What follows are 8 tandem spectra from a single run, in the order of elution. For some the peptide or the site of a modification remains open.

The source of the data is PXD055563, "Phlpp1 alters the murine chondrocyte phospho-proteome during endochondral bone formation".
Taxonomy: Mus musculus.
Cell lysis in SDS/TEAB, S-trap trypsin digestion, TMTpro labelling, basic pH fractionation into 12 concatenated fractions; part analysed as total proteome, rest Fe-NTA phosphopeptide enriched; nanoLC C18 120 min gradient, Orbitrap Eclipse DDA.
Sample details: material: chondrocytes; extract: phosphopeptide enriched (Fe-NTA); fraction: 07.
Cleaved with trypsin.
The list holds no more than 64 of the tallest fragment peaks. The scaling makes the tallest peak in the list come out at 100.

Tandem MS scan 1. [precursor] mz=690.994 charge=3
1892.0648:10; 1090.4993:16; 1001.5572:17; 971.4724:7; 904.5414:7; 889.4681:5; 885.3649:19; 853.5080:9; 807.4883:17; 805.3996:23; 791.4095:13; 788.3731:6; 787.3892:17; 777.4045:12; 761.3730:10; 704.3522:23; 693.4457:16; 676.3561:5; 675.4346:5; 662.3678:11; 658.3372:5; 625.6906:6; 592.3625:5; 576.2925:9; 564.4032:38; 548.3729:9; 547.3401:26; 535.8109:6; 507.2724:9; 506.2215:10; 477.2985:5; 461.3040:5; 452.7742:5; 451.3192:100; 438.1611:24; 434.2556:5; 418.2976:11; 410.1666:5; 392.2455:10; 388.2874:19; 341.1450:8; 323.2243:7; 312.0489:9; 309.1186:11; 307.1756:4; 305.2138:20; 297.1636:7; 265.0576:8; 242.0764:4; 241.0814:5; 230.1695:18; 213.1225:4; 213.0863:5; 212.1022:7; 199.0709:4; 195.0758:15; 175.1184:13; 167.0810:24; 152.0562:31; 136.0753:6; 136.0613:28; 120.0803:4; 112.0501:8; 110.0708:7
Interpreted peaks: {"y1 +K[TMTpro]": 451.32, "y2 +I": 564.40, "y3 +E": 693.45, "y4 +N": 807.49, "y5 +P": 904.54, "y5 2+": 452.77, "b1 +[TMTpro]-S": 392.25, "b2 +D": 507.27, "y3-H2O": 675.43, "y7-H3PO4 2+": 535.81, "b3-H3PO4": 576.29, "b4-H3PO4": 704.35, "b5-H3PO4": 805.40, "b5-H2O": 885.36, "prec-H3PO4 3+": 658.34, "PNE internal": 341.15, "cleaved tag": 305.21}
Peptide matches:
  [TMTpro]-SDS[Phospho]QTPS[Phospho]PNEIK[TMTpro], very likely
  [TMTpro]-SDSQT[Phospho]PS[Phospho]PNEIK[TMTpro], long shot
These differ only in where the modification sits.
Modified residues: a TMTpro tag on the N-terminus, phosphorylation on S3, phosphorylation on S7 and a TMTpro tag on K12; Chemical formula: C69[13C]14H139N17[15N]4O35P2; Taxon: Mus musculus; Observed mass: 2069.960 Da

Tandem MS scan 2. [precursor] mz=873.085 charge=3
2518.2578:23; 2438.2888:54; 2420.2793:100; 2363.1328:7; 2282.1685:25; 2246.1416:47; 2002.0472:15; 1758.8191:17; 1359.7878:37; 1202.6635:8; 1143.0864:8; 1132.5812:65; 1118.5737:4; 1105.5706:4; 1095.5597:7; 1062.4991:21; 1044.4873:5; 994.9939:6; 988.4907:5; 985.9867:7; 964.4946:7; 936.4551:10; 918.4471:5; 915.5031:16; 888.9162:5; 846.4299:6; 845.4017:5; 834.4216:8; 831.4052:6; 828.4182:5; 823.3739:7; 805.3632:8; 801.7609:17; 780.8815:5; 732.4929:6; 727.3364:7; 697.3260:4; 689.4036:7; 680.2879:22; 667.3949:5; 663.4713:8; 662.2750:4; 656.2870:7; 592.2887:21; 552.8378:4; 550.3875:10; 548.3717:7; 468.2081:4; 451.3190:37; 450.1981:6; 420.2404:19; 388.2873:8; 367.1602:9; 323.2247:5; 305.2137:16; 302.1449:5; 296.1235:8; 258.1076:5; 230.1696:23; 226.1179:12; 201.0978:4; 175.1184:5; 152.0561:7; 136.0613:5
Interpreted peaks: {"y1 +K[TMTpro]": 451.32, "y2 +V": 550.39, "y3 +L": 663.47, "b1 +[TMTpro]-D": 420.24, "b3 +GD": 592.29, "b6 +SGS": 823.37, "b7 +L": 936.46, "y4-H3PO4": 732.49, "y7-H3PO4 2+": 552.84, "y10-H3PO4": 1359.79, "y16-H3PO4 2+": 964.49, "b6-H2O": 805.36, "b7-H2O": 918.45, "b9-H3PO4": 1062.50, "b14-H3PO4 2+": 780.88, "b15-H3PO4 2+": 845.40, "cleaved tag": 305.21}
Peptide matches:
  [TMTpro]-DGDSGSLGS[Phospho]PSASRES[Phospho]LVK[TMTpro], very likely
Modified residues: a TMTpro tag on the N-terminus, phosphorylation on S9, phosphorylation on S16 and a TMTpro tag on K19; Chemical formula: C90[13C]14H177N25[15N]4O44P2; Taxon: Mus musculus; Observed mass: 2616.233 Da

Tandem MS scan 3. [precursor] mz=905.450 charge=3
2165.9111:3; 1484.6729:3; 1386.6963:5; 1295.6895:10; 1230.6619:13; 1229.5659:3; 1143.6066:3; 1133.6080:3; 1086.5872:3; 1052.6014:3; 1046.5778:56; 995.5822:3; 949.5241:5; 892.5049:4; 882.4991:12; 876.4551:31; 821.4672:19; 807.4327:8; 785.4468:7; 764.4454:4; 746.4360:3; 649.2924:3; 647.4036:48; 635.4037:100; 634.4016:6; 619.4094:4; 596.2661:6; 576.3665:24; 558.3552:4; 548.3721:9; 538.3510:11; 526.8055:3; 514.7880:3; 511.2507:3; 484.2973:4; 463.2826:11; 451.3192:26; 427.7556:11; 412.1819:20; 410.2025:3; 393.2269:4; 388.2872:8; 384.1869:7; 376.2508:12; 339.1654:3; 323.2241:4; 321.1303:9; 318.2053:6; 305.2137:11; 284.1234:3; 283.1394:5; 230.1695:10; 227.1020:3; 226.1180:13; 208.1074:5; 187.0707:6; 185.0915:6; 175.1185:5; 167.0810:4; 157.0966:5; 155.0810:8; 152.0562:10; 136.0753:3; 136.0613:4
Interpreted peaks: {"y1 +K[TMTpro]": 451.32, "y2 +S": 538.35, "y3 +P": 635.40, "y3 2+": 318.21, "y4 +E": 764.45, "y5 +G": 821.47, "y6 +A": 892.50, "y7 +G": 949.52, "y8 +P": 1046.58, "y9 +S": 1133.61, "y10 +P": 1230.66, "b1 +[TMTpro]-A": 376.25, "b2 +S": 463.28, "b3 +L": 576.37, "b4 +A": 647.40, "b5 +C[Carbamidomethyl]": 807.43, "b12": 1484.67, "y4-H2O": 746.44, "y8-H2O 2+": 514.79, "b3-H2O": 558.36, "b6-H3PO4": 876.46, "b8-H3PO4": 1086.59, "b9-H3PO4": 1143.61, "b12-H3PO4": 1386.70, "a3": 548.37, "a4": 619.41, "PG internal": 155.08, "PS-CO internal": 157.10, "PS-H2O internal": 167.08, "PS internal": 185.09, "GE internal": 187.07, "PGA internal": 226.12, "EP internal": 227.10, "PGAG internal": 283.14, "GEP internal": 284.12, "PSPG internal": 339.17, "PSPGA internal": 410.20, "PGAGE internal": 412.18, "PLGGGE internal": 511.25, "cleaved tag": 305.21}
Peptide matches:
  [TMTpro]-ASLAC[Carbamidomethyl]S[Phospho]PLGGGEPSPGAGEPSK[TMTpro], near certain
Modified residues: a TMTpro tag on the N-terminus, carbamidomethylation on C5, phosphorylation on S6 and a TMTpro tag on K22; Chemical formula: C100[13C]14H187N26[15N]4O41PS; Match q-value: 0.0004; Taxon: Mus musculus; Observed mass: 2713.328 Da

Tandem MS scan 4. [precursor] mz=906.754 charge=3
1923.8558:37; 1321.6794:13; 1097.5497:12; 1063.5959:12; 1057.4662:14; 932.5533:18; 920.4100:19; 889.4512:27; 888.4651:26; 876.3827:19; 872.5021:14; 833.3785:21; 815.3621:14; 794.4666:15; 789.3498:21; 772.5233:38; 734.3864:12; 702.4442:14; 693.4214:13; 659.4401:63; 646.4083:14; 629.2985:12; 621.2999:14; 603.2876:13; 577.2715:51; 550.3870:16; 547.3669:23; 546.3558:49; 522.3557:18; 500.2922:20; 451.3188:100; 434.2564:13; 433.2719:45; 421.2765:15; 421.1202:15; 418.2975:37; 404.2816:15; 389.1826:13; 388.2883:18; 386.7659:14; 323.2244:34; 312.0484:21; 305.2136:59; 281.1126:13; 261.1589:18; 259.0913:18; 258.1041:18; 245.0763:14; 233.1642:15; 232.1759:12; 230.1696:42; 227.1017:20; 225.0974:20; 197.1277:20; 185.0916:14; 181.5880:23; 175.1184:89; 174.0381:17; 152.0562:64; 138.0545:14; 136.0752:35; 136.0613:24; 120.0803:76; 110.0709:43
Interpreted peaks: {"y1 +R": 175.12, "b1 +[TMTpro]-Q": 433.27, "b2 +I": 546.36, "b3 +I": 659.44, "b4 +L": 772.52, "b5 +C[Carbamidomethyl]": 932.55, "b6 +M": 1063.60, "b8 +EE": 1321.68, "y5-H3PO4": 621.30, "y7-H3PO4": 833.38, "y8-H3PO4": 920.41, "y9-H3PO4": 1057.47, "C[Carbamidomethyl]ME internal": 421.12, "IILC[Carbamidomethyl] internal": 500.29, "immonium H": 110.07, "immonium F": 120.08, "cleaved tag": 305.21}
Peptide matches:
  [TMTpro]-QIILC[Carbamidomethyl]MEELEHSPDTS[Phospho]FER, toss-up
  [TMTpro]-QIILC[Carbamidomethyl]MEELEHSPDT[Phospho]SFER, toss-up
These differ only in where the modification sits.
Taxon: Mus musculus; Observed mass: 2717.240 Da

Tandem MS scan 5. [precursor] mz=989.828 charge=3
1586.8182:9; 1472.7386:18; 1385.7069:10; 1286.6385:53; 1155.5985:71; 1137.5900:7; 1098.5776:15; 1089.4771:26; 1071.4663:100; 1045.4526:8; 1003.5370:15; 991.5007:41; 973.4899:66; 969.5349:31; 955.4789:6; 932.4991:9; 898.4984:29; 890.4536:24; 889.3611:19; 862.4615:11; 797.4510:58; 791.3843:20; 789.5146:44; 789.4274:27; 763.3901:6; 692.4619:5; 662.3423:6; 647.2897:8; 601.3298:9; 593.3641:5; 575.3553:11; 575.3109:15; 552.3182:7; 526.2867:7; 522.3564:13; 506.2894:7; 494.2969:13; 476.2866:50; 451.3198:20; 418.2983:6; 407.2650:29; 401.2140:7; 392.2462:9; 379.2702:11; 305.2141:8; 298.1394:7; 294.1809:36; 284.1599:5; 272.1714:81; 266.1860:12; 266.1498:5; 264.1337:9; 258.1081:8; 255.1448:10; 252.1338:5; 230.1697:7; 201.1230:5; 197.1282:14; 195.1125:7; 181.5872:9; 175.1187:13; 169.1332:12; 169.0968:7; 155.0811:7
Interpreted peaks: {"y1 +R": 175.12, "y2 +P": 272.17, "y3 +E": 401.21, "y5 +SI": 601.33, "y7 +PV": 797.45, "y8 +T": 898.50, "y9 +A": 969.53, "y10 +E": 1098.58, "y11 +G": 1155.60, "y12 +M": 1286.64, "y13 +V": 1385.71, "y14 +S": 1472.74, "b1 +[TMTpro]-S": 392.25, "b2 +N": 506.29, "b5 +S[Phospho]SE": 889.36, "b7 +VT": 1089.48, "y2-NH3": 255.14, "y11-H2O": 1137.59, "b3-H3PO4": 575.31, "b4-H3PO4": 662.34, "b5-H3PO4": 791.38, "b6-H3PO4": 890.45, "b7-H3PO4": 991.50, "b7-H2O": 1071.47, "PV-CO internal": 169.13, "PP internal": 195.11, "PV internal": 197.13, "VT internal": 201.12, "GEA internal": 258.11, "PVS-H2O internal": 266.15, "PVS internal": 284.16, "PPV internal": 294.18, "PPVL internal": 407.27, "PPVLS internal": 494.30, "PVSIE internal": 526.29, "PPVLSV internal": 593.36, "cleaved tag": 305.21}
Peptide matches:
  [TMTpro]-SNS[Phospho]SEVTPPVLSVMGEATPVSIEPR, likely
  [TMTpro]-SNSS[Phospho]EVTPPVLSVMGEATPVSIEPR, long shot
These differ only in where the modification sits.
Taxon: Mus musculus; Observed mass: 2966.462 Da

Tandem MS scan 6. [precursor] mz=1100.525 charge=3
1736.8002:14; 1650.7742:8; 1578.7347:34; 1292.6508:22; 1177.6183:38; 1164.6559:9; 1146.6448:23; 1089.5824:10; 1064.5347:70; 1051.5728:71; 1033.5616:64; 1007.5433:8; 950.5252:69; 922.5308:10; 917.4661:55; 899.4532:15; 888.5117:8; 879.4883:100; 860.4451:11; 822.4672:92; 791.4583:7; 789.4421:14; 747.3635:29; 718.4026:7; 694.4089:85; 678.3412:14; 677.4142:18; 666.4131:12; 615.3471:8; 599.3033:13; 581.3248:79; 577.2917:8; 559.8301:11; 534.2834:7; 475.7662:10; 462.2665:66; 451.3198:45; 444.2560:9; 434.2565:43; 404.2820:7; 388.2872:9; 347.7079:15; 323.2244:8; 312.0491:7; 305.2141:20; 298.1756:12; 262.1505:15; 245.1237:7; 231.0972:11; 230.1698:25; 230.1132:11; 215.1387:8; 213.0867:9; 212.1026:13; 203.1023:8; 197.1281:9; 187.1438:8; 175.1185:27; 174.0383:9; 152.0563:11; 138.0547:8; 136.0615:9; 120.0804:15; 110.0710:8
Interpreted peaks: {"y1 +R": 175.12, "y2 +S": 262.15, "y4 +SL": 462.27, "y5 +D": 577.29, "y6 +T": 678.34, "b1 +[TMTpro]-E": 434.26, "b2 +F": 581.32, "b3 +L": 694.41, "b4 +Q": 822.47, "b5 +G": 879.49, "b6 +A": 950.53, "b7 +T": 1051.57, "b8 +I": 1164.66, "y2-NH3": 245.12, "y4-H2O": 444.26, "y7-H3PO4": 747.36, "y8-H3PO4": 860.45, "y9-H3PO4": 917.47, "y10-H3PO4": 1064.53, "y11-H3PO4": 1177.62, "y12-H3PO4": 1292.65, "y15-H3PO4": 1578.73, "y17-H3PO4": 1736.80, "b7-H2O": 1033.56, "b8-H2O": 1146.64, "a3": 666.41, "a6": 922.53, "TI-CO internal": 187.14, "TI-H2O internal": 197.13, "TE-CO internal": 203.10, "GAT-H2O internal": 212.10, "TE-H2O internal": 213.09, "TI internal": 215.14, "GAT internal": 230.11, "TE internal": 231.10, "immonium F": 120.08, "cleaved tag": 305.21}
Peptide matches:
  [TMTpro]-EFLQGATITEASAGNDDIFGLS[Phospho]TDSLSR, near certain
Modified residues: a TMTpro tag on the N-terminus and phosphorylation on S22; Chemical formula: C132[13C]7H221N34[15N]2O54P; Taxon: Mus musculus; Observed mass: 3298.553 Da

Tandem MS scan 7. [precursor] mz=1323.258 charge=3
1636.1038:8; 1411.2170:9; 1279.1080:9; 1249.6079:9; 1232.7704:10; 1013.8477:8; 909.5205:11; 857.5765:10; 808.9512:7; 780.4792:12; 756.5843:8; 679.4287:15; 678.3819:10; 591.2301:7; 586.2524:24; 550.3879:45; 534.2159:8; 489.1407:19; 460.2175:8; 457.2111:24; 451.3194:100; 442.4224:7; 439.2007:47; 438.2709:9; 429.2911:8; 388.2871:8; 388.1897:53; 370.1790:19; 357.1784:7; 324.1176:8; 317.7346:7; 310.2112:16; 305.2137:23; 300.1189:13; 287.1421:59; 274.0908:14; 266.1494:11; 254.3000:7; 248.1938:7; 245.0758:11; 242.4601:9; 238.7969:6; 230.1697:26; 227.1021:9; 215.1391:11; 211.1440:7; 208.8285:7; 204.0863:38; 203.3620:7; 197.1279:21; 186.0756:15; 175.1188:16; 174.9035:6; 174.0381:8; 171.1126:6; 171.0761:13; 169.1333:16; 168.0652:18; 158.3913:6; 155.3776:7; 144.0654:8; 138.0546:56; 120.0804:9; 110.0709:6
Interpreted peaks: nothing assigned
Peptide matches: unknown
Observed mass: 3966.752 Da

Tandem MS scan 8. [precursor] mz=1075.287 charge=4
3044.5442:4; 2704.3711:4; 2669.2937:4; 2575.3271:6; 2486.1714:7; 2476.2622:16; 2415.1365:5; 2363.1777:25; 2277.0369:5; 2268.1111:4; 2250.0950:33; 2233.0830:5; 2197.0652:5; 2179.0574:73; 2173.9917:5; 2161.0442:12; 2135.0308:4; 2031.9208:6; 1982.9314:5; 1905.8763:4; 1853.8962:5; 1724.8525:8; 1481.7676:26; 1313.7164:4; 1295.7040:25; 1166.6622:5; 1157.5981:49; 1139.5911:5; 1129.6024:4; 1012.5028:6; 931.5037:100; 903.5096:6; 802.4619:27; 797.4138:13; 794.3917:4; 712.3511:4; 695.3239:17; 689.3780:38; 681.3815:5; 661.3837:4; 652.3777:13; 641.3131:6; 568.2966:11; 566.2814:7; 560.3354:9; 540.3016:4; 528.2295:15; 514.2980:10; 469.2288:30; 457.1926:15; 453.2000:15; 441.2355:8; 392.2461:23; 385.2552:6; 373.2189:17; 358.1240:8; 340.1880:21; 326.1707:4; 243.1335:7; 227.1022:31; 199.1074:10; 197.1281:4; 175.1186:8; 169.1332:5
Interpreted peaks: {"y1 +R": 175.12, "y3 +PT": 373.22, "y21": 2277.04, "b1 +[TMTpro]-S": 392.25, "b3 +PA": 560.34, "b4 +E": 689.38, "b5 +L": 802.46, "b6 +E": 931.50, "b8 +PE": 1157.60, "y6-H3PO4": 652.38, "y11-H3PO4": 1166.66, "y12-H3PO4": 1295.70, "y14-H3PO4": 1481.77, "y17-H3PO4": 1724.85, "y18-H3PO4": 1853.90, "y19-H3PO4": 1982.93, "y21-H3PO4": 2179.06, "y22-H3PO4": 2250.10, "y23-H3PO4": 2363.18, "y25-H3PO4": 2575.33, "y26-H3PO4": 2704.37, "b8-H2O": 1139.59, "a4": 661.38, "a6": 903.51, "a8": 1129.60, "PV-CO internal": 169.13, "PV internal": 197.13, "PT internal": 199.11, "EP internal": 227.10, "EL internal": 243.13, "PVE internal": 326.17, "LEP internal": 340.19, "EPEP internal": 453.20, "ELEP internal": 469.23, "PEPEL internal": 566.28, "PELEV internal": 568.30, "PELEVL internal": 681.38, "PEPELE internal": 695.32}
Peptide matches:
  [TMTpro]-SPAELEPEPELEVLLAPVEEAGDADEGTVTRPLS[Phospho]PTR, near certain
Modified residues: a TMTpro tag on the N-terminus and phosphorylation on S34; Chemical formula: C177[13C]7H299N44[15N]2O69P; Taxon: Mus musculus; Observed mass: 4297.119 Da